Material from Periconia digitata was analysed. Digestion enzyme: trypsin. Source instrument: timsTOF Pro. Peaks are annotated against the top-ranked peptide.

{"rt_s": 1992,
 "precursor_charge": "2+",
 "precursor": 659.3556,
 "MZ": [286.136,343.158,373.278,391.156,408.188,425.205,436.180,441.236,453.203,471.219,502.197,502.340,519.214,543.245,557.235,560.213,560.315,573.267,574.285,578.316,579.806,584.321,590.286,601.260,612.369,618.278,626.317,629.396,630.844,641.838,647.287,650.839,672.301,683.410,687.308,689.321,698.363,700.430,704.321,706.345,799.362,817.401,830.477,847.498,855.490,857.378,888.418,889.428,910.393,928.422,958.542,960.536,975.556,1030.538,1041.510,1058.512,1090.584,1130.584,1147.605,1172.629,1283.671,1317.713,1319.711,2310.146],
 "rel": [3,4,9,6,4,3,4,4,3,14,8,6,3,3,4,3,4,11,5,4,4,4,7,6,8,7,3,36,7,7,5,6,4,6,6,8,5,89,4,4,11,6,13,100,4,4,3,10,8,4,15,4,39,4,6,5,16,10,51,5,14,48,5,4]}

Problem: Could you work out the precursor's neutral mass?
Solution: Applying (m/z − 1.00728) × 2 yields 1316.697 Da.

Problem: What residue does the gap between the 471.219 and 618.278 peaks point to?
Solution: Subtraction gives 147.059, which matches the residue mass of phenylalanine (F) (147.068).

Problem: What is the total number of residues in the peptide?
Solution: Its length is 12 residues.

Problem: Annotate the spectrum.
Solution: 286.136 = int. LGD, 343.158 = b(4), 373.278 = y(3), 391.156 = int. DQF, 453.203 = b(5)-H2O, 471.219 = b(5), 590.286 = a(6), 601.260 = b(6)-NH3, 612.369 = y(5)-NH3, 618.278 = b(6), 629.396 = y(5), 630.844 = y(11) 2+, 650.839 = prec-NH3 2+, 672.301 = b(7)-NH3, 683.410 = y(6)-NH3, 689.321 = b(7), 700.430 = y(6), 799.362 = b(8)-H2O, 830.477 = y(7)-NH3, 847.498 = y(7), 975.556 = y(8), 1058.512 = b(10), 1090.584 = y(9), 1130.584 = y(10)-NH3, 1147.605 = y(10), 1317.713 = prec

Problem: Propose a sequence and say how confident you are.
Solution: GLGDQFAQQILK (99%)

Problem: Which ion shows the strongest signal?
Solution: The peak at m/z 847.498 comes from y(7), that is, the last 7 residues (FAQQILK), charge 1+.

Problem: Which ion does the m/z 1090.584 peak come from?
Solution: The signal at m/z 1090.584 corresponds to y(9), namely the last 9 residues (DQFAQQILK), charge 1+.